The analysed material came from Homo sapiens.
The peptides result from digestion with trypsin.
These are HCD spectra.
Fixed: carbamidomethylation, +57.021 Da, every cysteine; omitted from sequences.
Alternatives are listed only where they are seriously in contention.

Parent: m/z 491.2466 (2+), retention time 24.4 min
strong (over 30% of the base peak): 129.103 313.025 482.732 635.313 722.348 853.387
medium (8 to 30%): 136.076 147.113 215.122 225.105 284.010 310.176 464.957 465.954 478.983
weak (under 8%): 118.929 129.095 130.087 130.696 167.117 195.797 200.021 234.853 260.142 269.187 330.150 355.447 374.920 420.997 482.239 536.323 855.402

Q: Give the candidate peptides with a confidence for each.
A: KMSPNNYK, 0.99

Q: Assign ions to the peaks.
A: y1 at 147.11, y2 at 310.18, y5 at 635.31, y6 at 722.35, y7 at 853.39, b2 at 260.14, y1-H2O at 129.10, y1-NH3 at 130.09, b3-NH3 at 330.15, parent-H2O 2+ at 482.24, parent-NH3 2+ at 482.73, immonium Y at 136.08

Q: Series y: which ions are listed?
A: y1, y2, y5, y6 and y7.

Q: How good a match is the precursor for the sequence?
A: Calc. m/z 491.2448, error +3.8 ppm.

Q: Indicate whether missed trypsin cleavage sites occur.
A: 1 left uncut: after K1.